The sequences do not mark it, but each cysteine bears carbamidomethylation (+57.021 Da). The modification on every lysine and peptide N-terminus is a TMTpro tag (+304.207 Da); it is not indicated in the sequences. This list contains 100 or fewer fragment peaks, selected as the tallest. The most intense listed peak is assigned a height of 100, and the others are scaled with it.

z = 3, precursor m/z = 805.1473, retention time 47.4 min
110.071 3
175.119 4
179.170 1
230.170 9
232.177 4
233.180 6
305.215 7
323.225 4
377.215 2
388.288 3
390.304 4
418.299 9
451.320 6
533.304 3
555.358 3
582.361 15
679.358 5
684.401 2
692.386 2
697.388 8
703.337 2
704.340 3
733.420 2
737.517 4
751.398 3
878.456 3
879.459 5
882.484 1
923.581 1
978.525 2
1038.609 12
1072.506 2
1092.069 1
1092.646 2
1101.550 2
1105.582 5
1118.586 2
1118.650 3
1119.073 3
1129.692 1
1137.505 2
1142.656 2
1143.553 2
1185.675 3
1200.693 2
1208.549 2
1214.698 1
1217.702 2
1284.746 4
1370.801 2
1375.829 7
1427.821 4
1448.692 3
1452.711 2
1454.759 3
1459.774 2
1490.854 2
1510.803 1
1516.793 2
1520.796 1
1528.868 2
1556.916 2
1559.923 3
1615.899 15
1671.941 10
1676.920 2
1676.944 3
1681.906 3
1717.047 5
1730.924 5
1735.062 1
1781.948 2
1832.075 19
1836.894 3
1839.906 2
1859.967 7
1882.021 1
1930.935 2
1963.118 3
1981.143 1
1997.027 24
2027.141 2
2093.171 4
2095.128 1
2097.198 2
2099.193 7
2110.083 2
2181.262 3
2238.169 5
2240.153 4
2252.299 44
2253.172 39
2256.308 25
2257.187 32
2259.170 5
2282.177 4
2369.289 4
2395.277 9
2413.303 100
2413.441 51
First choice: KGEDFVKN[Deamidated]MK 0.90
Explained intensity: 23%; Order taken from the database: G2-E3
Peak labels: prec (2413.441); b8 (1832.075); y2 (582.361); b4 (1038.609); y3 (697.388); cleaved tag (305.215); y6 (1375.829); y1 (451.320); b7 (1717.047); b6 (1284.746); b1 (737.517); b5 (1185.675); b9 (1963.118); y9 (1676.920); y7 (1490.854); y4 (1129.692); b3 (923.581)

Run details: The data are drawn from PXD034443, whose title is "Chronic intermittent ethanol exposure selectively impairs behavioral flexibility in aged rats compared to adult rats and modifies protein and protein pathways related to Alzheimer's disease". The biological material was derived from Rattus norvegicus. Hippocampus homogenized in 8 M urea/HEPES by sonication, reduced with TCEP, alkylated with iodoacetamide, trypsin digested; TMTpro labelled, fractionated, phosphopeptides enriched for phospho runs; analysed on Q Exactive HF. The proteins were cleaved with trypsin. Instrument = Q Exactive HF.